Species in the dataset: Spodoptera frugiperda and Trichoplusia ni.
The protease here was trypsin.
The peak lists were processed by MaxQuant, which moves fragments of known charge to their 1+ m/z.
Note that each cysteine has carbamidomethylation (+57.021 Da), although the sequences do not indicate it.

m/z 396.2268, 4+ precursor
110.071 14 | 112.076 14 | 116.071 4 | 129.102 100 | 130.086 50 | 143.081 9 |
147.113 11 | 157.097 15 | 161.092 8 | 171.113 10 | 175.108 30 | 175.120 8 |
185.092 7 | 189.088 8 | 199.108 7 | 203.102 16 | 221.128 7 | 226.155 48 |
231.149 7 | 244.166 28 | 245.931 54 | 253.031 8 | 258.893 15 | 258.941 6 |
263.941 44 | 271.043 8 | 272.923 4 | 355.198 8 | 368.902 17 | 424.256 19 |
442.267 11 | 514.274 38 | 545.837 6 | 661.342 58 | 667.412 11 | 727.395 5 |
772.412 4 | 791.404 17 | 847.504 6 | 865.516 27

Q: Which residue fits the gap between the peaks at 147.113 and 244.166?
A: The gap equals 97.053 and corresponds to proline (P), which has a residue mass of 97.053.

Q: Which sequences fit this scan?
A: TTTSTPKPTPKPTPK
Probability: 0.99

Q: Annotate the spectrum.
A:
m/z 129.10: y1-H2O
m/z 130.09: y1-NH3
m/z 226.16: y2-H2O
m/z 175.11: a2
m/z 244.17: y2
m/z 865.52: y8
m/z 424.26: y4-H2O
m/z 203.10: b2
m/z 667.41: y6
m/z 442.27: y4
m/z 147.11: y1
m/z 185.09: b2-H2O
m/z 545.84: y10^2
m/z 847.50: y8-H2O

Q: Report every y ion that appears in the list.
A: y1, y2, y4, y6, y8 and y10.

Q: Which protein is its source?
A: Scavenger receptor SR-C-like protein (A0S6A2, Spodoptera frugiperda), residues 475 to 489; number of other genes with the same peptide: 2.

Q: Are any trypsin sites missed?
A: No site was missed.

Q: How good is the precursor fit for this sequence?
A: The computed m/z is 396.2266; the error is therefore +0.5 ppm.